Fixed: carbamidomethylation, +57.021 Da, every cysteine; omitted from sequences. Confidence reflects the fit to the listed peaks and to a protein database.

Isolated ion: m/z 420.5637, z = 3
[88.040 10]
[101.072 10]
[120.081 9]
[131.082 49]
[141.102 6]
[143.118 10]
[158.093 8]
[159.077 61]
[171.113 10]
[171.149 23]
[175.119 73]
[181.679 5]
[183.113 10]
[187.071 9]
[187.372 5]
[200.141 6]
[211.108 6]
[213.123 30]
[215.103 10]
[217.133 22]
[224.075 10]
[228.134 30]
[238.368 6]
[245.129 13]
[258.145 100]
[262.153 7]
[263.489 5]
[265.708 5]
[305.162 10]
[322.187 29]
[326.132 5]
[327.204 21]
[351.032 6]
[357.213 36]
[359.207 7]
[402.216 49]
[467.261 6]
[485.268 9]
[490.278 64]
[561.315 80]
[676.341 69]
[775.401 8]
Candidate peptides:
- SAVVQVDAAPFR (99%)
PTMs: none
Chemical formula: C56H90N16O17
Precursor mass error: +1.8 ppm
Bonds covered: 9 of 11
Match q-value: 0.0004
Protein's organism: Sordaria macrospora
Neutral mass: 1258.669 Da
Order not fixed by the main ion series: S1-A2, A9-P10
Fragment ions: 258.145 is b3, 561.315 is y5, 175.119 is y1, 676.341 is y6, 490.278 is y4, 159.077 is b2, 402.216 is y3-NH3, 131.082 is a2, 357.213 is b4, 228.134 is int(VQ), 322.187 is y2, 217.133 is int(PF-CO), 327.204 is int(VVQ), 245.129 is int(PF), 88.040 is imm. D, 215.103 is int(VD), 101.072 is imm. Q, 143.118 is int(AV-CO), 171.113 is int(AV), 305.162 is y2-NH3, 120.081 is imm. F, 485.268 is b5, 187.071 is int(DA), 158.093 is y1-NH3, 775.401 is y7, 467.261 is b5-H2O, 200.141 is int(VQ-CO)

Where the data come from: This one is from Sordaria macrospora. The study compares the proteomes of wild-type Sordaria macrospora sexual spores (ascospores) and vegetative mycelium to understand spore stress resistance. Three biological replicates per stage were analysed by label-free quantitative LC-MS after gel fractionation of each sample. enzyme=trypsin. The instrument was Q Exactive HF, and the fragmentation method was HCD.